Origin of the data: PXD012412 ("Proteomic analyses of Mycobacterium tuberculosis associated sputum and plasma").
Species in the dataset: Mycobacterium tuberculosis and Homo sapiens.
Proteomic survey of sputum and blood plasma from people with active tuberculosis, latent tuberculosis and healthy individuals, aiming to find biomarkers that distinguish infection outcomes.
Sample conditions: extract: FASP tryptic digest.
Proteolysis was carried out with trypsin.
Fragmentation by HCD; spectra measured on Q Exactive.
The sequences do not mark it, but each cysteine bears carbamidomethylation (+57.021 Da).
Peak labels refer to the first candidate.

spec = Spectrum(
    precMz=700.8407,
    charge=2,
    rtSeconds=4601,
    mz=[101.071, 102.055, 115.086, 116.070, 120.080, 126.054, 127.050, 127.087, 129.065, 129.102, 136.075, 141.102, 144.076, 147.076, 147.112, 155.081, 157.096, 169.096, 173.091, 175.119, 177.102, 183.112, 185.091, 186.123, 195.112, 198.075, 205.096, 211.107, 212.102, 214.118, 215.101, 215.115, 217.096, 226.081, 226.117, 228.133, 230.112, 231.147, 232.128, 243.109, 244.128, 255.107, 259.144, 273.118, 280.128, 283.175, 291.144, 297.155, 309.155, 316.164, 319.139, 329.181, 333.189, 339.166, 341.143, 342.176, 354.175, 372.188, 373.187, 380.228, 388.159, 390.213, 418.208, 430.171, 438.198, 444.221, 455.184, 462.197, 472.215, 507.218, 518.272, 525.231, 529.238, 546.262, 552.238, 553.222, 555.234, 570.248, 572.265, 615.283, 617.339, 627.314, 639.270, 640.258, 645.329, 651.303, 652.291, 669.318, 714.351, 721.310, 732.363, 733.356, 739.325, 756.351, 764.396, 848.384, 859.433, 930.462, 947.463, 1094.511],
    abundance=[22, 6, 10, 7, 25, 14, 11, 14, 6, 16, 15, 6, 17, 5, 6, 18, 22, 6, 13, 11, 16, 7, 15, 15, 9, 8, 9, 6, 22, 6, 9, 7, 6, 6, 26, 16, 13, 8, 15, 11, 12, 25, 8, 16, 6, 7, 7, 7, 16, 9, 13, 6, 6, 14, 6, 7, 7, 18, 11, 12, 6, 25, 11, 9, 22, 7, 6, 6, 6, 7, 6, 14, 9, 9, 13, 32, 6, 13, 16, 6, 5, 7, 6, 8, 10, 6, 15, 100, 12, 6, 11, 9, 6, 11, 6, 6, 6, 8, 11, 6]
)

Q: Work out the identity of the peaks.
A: 232.13 y2, 572.27 y5, 669.32 y6, 756.35 y7, 205.10 b2, 319.14 b4, 418.21 b5, 546.26 b6, 645.33 b7, 732.36 b8, 214.12 y2-18, 215.10 y2-17, 555.23 y5-17, 651.30 y6-18, 652.29 y6-17, 739.33 y7-17, 529.24 b6-17, 714.35 b8-18, 177.10 a2, 291.14 a4, 390.21 a5, 518.27 a6, 617.34 a7, 309.16 int. PPN, 341.14 int. PNE, 342.18 int. GGVQ, 438.20 int. PPNE, 455.18 int. PNEN, 552.24 int. PPNEN, 101.07 imm. Q, 102.06 imm. E, 120.08 imm. F

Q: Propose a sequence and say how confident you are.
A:
1. GFGGVQVSPPNENV | confident